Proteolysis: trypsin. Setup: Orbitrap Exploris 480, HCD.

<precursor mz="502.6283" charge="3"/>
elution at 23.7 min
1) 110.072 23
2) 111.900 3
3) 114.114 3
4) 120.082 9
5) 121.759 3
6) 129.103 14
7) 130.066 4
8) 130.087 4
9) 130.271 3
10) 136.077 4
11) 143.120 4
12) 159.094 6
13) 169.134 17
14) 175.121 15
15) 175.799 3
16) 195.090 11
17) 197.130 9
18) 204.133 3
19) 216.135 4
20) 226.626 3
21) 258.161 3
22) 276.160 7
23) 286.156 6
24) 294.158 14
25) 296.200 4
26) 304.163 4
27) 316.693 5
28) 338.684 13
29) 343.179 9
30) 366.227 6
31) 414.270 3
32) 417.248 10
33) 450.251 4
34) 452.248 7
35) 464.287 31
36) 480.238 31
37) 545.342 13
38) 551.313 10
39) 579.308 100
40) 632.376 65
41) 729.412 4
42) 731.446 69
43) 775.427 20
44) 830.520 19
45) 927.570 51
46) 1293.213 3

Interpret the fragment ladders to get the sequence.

Precursor at m/z 502.6283 and 3+, hence neutral mass 1504.863 Da.

Reading the y ions from the C-terminus, with water plus a proton (19.018) as the start:
y1 175.121: +156.103 = R
y2 304.163: +129.042 = E
y3 417.248: +113.085 = L/I
y4 545.342: +128.094 = K
y5 632.376: +87.034 = S
y6 731.446: +99.070 = V
y7 830.520: +99.074 = V
y8 927.570: +97.050 = P
Delta (MH+ - last y): 578.30 = a stretch that the mass alone does not identify

b ladder, starting at 1.007 for a proton, read from the N-terminus:
b2 195.090: +194.083 = possibly G + H
b3 294.158: +99.068 = V
b4 480.238: +186.080 = W
b5 579.308: +99.070 = V
b7 775.427: +196.119 = possibly P + V

Reading, N- to C-terminus: (194.083 Da)VWVPVVSKLER (unresolved stretches are given as masses). Each L may be isoleucine.

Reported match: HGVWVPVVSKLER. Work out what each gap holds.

The gap of 194.083 is HG, calculated 194.080.
Whole peptide: calculated 1504.851 Da, measured 1504.863.

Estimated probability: 99%
Assigned peaks: imm. H = 110.072; imm. W = 159.094; int VP-CO = 169.134; y1 = 175.121; b2 = 195.090; int VP = 197.130; int SK = 216.135; y2-H2O = 286.156; b3 = 294.158; int VPV = 296.200; y2 = 304.163; y5^2 = 316.693; b6^2 = 338.684; int GVW = 343.179; y6^2 = 366.227; y3 = 417.248; y8^2 = 464.287; b4 = 480.238; y4 = 545.342; a5 = 551.313; b5 = 579.308; y5 = 632.376; y6 = 731.446; b7 = 775.427; y7 = 830.520; y8 = 927.570